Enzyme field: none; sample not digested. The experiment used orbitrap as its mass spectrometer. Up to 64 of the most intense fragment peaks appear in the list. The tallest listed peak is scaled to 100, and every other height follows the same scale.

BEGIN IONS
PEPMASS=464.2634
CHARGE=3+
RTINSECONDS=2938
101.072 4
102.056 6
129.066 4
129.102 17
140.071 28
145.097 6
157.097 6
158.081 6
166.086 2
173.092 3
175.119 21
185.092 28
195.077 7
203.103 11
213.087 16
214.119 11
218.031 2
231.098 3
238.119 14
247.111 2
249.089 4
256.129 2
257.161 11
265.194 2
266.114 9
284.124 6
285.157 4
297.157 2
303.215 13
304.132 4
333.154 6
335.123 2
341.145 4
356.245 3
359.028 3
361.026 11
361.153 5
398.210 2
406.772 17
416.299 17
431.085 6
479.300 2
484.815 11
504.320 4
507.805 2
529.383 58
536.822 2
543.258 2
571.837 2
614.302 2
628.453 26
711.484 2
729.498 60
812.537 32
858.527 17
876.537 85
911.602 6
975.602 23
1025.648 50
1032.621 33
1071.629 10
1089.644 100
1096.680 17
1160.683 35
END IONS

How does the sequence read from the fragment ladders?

Precursor record: m/z 464.2634 | charge 3+ | neutral mass 1389.768 Da.

y series | from C-terminus | start H2O + H+ (19.018):
y1 175.119: +156.101 = R
y2 303.215: +128.096 = K
y3 416.299: +113.084 = L/I
y4 529.383: +113.084 = L/I
y5 628.453: +99.070 = V
y6 729.498: +101.045 = T
y7 876.537: +147.039 = M(+15.99)
y8 975.602: +99.065 = V
y9 1032.621: +57.019 = G
y10 1089.644: +57.023 = G
y11 1160.683: +71.039 = A
Final y -> MH+: 230.09 = a gap that may be E + T, or M + V (this step gives no order)

That gives {230.09}AGGVM[+15.9949]TVLLKR; these steps do not settle the rest. L stands for leucine or isoleucine, which have the same mass.

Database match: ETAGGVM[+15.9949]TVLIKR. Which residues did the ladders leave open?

230.09: ET, 230.090 by calculation
The whole peptide comes to 1389.765 Da, against 1389.768 measured.

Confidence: 99%
Assigned peaks:
y1 +R 175.119
y2 +K 303.215
y3 +I 416.299
y4 +L 529.383
y4++ 265.194
y5 +V 628.453
y6 +T 729.498
y7 +M[+15.9949] 876.537
y8 +V 975.602
y9 +G 1032.621
y10 +G 1089.644
y11 +A 1160.683
b2 +ET 231.098
y6-H2O 711.484
y6-H2O++ 356.245
y7-CH4SO 812.537
y7-H2O 858.527
y8-CH4SO 911.602
y8-H2O++ 479.300
y9-H2O++ 507.805
y10-CH4SO 1025.648
y10-H2O 1071.629
y11-CH4SO 1096.680
y11-H2O++ 571.837
b2-H2O 213.087
b3-H2O 284.124
b4-H2O 341.145
a1 102.056
a2 203.103
int. AG-CO 101.072
int. AG 129.066
int. GV-CO 129.102
int. TA-CO 145.097
int. GV 157.097
int. TA 173.092
int. GGV 214.119
int. VM[+15.9949] 247.111
int. M[+15.9949]T 249.089
int. AGGV 285.157
int. GVM[+15.9949] 304.132
int. GGVM[+15.9949] 361.153